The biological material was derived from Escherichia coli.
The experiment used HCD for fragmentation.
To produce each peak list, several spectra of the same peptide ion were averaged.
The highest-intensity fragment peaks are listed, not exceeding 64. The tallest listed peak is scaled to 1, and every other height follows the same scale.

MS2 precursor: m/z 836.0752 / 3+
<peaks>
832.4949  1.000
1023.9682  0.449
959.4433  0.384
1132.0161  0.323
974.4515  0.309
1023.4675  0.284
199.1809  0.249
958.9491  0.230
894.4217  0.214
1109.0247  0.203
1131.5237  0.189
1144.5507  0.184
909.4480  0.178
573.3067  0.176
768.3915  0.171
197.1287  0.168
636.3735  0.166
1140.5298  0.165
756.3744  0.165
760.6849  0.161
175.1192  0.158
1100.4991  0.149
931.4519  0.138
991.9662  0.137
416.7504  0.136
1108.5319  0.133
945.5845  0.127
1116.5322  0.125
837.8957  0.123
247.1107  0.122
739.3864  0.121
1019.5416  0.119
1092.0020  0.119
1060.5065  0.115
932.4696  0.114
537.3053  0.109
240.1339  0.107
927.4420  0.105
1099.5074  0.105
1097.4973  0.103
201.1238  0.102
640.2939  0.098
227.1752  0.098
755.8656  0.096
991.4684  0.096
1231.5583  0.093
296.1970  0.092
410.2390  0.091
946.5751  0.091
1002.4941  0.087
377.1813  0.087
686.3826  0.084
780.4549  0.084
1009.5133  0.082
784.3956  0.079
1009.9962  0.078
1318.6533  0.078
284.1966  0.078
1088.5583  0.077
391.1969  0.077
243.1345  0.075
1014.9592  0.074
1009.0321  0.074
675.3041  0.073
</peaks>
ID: ILPPFLFHYM(+15.99)DGGAYSEYTLR
Est. probability: 90%
Share of listed intensity explained: 28%
Bond coverage: 8 of 20
Source protein: L-lactate dehydrogenase (lldD, P33232)
Location: 16-36
Residues the ladder does not order: P4-M10, S16-L20
Peak identities: y1 175.1192 | a2 199.1809 | b2 227.1752 | internal-PPFLFH 739.3864 | y19 3+ 760.6849 | y6 768.3915 | y7 931.4519 | y7 iso1 932.4696 | y8 1002.4941 | y18 2+ 1092.0020 | y10-NH3 1099.5074 | y19-CH4SO 2+ 1108.5319 | y19-CH4SO 2+ iso1 1109.0247 | y10 1116.5322 | y19-H2O 2+ 1131.5237 | y19-NH3 2+ 1132.0161 | y19 2+ 1140.5298 | y11 1231.5583